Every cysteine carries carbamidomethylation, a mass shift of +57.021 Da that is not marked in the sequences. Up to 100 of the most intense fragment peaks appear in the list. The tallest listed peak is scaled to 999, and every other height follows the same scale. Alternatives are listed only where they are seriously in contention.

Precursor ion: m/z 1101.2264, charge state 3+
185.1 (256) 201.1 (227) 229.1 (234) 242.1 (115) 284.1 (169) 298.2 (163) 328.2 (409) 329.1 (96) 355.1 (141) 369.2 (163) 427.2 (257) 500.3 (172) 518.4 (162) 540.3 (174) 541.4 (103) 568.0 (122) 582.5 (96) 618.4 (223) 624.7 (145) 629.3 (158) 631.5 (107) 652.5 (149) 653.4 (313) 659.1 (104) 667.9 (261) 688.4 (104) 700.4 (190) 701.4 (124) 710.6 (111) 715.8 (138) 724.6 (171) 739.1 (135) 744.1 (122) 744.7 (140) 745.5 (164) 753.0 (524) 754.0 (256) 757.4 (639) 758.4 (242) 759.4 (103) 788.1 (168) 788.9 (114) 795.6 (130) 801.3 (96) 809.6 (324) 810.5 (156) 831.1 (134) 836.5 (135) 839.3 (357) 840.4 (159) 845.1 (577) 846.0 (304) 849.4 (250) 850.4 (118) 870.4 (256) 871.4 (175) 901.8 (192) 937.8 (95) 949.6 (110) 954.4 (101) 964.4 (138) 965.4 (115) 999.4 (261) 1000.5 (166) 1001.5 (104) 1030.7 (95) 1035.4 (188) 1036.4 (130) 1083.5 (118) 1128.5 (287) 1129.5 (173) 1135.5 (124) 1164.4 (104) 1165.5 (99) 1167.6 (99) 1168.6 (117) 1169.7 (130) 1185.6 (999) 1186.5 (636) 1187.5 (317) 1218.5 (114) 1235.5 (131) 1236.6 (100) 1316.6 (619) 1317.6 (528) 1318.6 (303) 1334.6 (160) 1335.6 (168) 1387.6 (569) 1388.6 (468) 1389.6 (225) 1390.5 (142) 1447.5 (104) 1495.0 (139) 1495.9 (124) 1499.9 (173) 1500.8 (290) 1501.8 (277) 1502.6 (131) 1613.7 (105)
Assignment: EAPADMGAHQGVAVLGIALIAMGEEIGAEMALR(+10)
Probability correct: 0.99
Next best: none close
Molecular formula: C135[13C]6H235N35[15N]4O45S3; Precursor error: +0.9 ppm; Share of listed intensity explained: 51%; Bonds covered: 22 of 32; Taxon: Homo sapiens
Peak annotations:
185.1 y1
298.2 y2
369.2 y3
500.3 y4
629.3 y5
700.4 y6
757.4 y7
870.4 y8
999.4 y9
1128.5 y10
1185.6 y11
1316.6 y12
1387.6 y13
1500.8 y14
1613.7 y15
201.1 b2
1164.4 b12
1235.5 b13
618.4 b13^2
1334.6 b14
667.9 b14^2
724.6 b15^2
753.0 b16^2
809.6 b17^2
845.1 b18^2
1218.5 b13-17
758.4 y7 isotope
871.4 y8 isotope
1000.5 y9 isotope
1129.5 y10 isotope
1186.5 y11 isotope
1236.6 b13 isotope
1317.6 y12 isotope
1388.6 y13 isotope
1501.8 y14 isotope

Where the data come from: The sample was sourced from Homo sapiens. What were the spectra measured on? Orbitrap Fusion. Expect fragment mass errors of up to 0.5 m/z.